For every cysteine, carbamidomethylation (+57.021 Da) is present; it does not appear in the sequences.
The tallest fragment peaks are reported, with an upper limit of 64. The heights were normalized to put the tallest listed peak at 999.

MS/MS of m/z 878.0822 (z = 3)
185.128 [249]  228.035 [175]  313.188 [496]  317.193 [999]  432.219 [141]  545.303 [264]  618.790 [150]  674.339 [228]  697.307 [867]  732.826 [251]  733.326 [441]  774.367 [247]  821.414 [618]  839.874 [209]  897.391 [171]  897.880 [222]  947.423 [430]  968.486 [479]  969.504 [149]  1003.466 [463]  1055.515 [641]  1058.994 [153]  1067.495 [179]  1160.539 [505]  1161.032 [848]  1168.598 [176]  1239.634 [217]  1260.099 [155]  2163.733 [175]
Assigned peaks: y3 = 317.19, y20(2+) M+1 = 1161.03, y9 = 1055.52, y7 = 821.41, y20(2+) = 1160.54, b3 = 313.19, y8 = 968.49, y18(2+) = 1003.47, y5 = 545.30, b2 = 185.13, y6 = 674.34, y11 = 1239.63, y15(2+) = 839.87, y19(2+) = 1067.50, y10 = 1168.60, y16(2+) = 897.39, y19-NH3(2+) = 1058.99, y4 = 432.22
Possible identities: {"IAQWQLVDSNAEALSFFELDAAR plus a calcium ion in place of two protons (+37.947 Da), site not determined": 0.90}
Protein match: Soluble lytic murein transglycosylase SdpA (sdpA, A0A0H3C7P1); Location: 89-111; Neutral mass: 2631.225 Da

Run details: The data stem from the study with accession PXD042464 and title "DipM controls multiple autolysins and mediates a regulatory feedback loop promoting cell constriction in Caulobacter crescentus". The sample was obtained from Caulobacter vibrioides. Sample conditions: strain: NA1000 derivative; material: cells; extract: anti-FLAG co-immunoprecipitation after formaldehyde crosslinking. The proteins underwent trypsin digestion. Measured on Q Exactive Plus (HCD).